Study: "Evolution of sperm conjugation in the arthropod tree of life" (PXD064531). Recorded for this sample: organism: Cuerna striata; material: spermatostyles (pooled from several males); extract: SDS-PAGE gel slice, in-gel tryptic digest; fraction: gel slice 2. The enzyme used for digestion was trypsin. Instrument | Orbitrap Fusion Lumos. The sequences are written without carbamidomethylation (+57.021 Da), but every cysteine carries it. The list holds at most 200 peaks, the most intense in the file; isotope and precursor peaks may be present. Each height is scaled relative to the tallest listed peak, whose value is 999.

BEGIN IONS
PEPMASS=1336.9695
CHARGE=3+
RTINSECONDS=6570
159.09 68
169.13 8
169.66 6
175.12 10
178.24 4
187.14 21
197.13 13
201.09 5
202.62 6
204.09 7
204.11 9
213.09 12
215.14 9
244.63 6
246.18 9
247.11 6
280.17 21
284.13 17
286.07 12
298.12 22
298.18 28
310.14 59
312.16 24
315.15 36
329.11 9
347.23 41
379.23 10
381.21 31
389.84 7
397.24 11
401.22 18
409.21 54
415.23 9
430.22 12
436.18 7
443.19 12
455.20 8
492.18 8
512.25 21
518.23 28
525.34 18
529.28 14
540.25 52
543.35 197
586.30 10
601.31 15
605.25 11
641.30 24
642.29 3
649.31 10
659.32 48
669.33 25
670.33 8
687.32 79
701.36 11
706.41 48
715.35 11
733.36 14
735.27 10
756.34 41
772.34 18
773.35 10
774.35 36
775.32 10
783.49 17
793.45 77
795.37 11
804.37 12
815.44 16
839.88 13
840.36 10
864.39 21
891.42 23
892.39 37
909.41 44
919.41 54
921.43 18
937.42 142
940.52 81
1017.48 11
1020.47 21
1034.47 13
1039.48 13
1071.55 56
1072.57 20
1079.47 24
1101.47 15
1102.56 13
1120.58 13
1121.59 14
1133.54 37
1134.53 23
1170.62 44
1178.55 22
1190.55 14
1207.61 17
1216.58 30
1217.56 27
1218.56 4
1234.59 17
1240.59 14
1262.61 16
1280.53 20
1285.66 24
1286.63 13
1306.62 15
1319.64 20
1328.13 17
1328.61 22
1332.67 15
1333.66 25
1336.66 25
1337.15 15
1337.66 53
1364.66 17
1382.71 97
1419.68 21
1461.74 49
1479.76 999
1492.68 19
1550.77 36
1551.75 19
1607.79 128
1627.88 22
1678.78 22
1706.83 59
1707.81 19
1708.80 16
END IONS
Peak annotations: y13 (1479.76); y5 (543.35); y12 (1382.71); y8 (940.52); internal PPDVMF (687.32); y7 (793.45); internal PPD (310.14); b16 (1706.83); y9 (1071.55); internal PPDV (409.21); internal PPDVM (540.25); y13-H2O (1461.74); y6 (706.41); y10 (1170.62); y3 (347.23); internal WQ (315.15); internal PGEYA (518.23); internal PVT (298.18); b6-H2O (669.33); y11 (1285.66); internal PDV (312.16); a2 (187.14); internal PVT-H2O (280.17); b13 (1419.68); b4-NH3 (512.25); b3 (401.22); y5-H2O (525.34); internal PGE (284.13); b7 (815.44); b12 (1332.67); b4 (529.28); b2-H2O (197.13); b19-NH3++ (1039.48); b15++ (804.37); internal PDVM (443.19); internal PD (213.09); b15-H2O++ (795.37); b5 (586.30); b2 (215.14); internal QGTK (415.23); y2 (246.18); b6-H2O isotope (670.33)
Best match: TLWQGTKPGEYASMGVWSDGSYGAPPDVMFSYPVTVK
Confidence: 0.99
Next best: nothing close
Modifications: none; Elemental formula: C184H266N42O55S2; Calculated mass: 4007.8750 Da; Precursor mass error: +2.9 ppm; Bond coverage: 20 of 36; Protein match: Malate dehydrogenase (g.25385, A0A1B6GDQ8); Residues: 256-292; Neutral mass: 4007.887 Da; Stretches of unproven order: T1-L2, T6-K7, P8-A12, M14-G15, W17-A24, P33-V34, V36-K37